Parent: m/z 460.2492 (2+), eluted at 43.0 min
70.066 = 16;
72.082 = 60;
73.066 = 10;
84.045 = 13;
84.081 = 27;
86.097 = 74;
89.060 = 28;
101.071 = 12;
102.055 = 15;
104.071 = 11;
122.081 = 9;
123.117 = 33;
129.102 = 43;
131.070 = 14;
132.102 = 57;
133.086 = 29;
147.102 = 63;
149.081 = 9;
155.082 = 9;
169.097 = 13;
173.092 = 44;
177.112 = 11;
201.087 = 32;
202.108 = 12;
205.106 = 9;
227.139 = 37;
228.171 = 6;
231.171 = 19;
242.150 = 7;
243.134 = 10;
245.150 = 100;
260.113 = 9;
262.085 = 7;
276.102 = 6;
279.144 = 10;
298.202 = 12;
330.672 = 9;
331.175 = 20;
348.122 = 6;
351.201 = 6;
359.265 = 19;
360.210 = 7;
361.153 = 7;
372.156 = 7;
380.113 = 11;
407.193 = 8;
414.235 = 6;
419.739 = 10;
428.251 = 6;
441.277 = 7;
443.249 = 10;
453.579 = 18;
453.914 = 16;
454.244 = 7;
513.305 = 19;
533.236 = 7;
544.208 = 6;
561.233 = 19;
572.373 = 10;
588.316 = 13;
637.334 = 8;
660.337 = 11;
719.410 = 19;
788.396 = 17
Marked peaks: 72.082 (immonium V), 84.045 (immonium Q-NH3), 84.081 (immonium K-NH3), 86.097 (immonium L/I), 101.071 (immonium Q), 132.102 (y1), 242.150 (y2-H2O), 243.134 (y2-NH3), 330.672 (b6++), 407.193 (y3), 414.235 (b4), 428.251 (precursor-CH4SO++), 513.305 (b5), 660.337 (b6), 788.396 (b7)
Leading candidate: KDVAVM(ox)QL (50%); KVVEGM(ox)QL (45%)
Precursor neutral mass: 918.484 Da

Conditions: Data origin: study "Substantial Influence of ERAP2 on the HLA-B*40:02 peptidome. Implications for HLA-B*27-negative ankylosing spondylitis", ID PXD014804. The sample originates from Homo sapiens. The peptides were measured without protease digestion. Instrument: Q Exactive, HCD.